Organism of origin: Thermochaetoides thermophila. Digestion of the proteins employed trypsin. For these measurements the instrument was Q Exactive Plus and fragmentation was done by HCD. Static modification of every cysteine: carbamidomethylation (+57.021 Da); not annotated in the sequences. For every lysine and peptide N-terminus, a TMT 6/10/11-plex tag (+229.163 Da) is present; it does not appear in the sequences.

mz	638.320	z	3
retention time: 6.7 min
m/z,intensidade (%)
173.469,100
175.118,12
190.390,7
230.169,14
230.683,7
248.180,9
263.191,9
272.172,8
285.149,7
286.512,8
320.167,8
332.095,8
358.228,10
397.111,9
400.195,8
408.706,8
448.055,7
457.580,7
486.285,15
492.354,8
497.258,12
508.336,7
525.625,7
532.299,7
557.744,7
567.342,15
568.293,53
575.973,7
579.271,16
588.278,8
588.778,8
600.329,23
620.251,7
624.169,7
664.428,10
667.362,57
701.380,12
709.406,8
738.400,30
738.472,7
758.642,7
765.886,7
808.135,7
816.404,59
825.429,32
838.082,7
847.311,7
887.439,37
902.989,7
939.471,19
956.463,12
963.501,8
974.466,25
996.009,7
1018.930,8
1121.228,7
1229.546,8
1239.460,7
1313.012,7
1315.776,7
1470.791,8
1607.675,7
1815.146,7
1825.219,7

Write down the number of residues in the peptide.
Residue count: 16.

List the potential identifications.
QQNTDASNSAVANAHR (confidence 99%)

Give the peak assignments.
175.12 y1; 230.17 intact tag; 358.23 b1; 486.29 b2; 497.26 y4; 568.29 y5; 600.33 b3; 667.36 y6; 701.38 b4; 738.40 y7; 816.40 b5; 825.43 y8; 887.44 b6; 939.47 y9; 956.46 b7-18; 974.47 b7; 1229.55 b10-17